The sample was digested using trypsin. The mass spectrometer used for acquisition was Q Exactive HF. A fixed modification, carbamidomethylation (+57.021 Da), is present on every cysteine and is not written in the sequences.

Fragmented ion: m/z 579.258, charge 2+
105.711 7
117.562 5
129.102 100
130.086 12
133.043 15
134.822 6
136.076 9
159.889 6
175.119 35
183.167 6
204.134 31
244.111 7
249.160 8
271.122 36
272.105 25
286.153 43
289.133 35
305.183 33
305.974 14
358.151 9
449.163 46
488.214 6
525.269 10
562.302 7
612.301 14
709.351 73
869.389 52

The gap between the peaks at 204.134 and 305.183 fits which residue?
Difference 101.049, in line with threonine (T) (residue mass 101.048).

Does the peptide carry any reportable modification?
Negative.

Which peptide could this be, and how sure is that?
- CKCPSGYTGK (99%)

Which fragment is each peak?
129.102 y1-H2O, 709.351 y7, 869.389 y8, 449.163 b3, 271.122 b2-H2O, 289.133 b2, 305.183 y3, 204.134 y2, 272.105 b2-NH3, 133.043 a1, 612.301 y6, 130.086 y1-NH3, 525.269 y5, 136.076 imm Y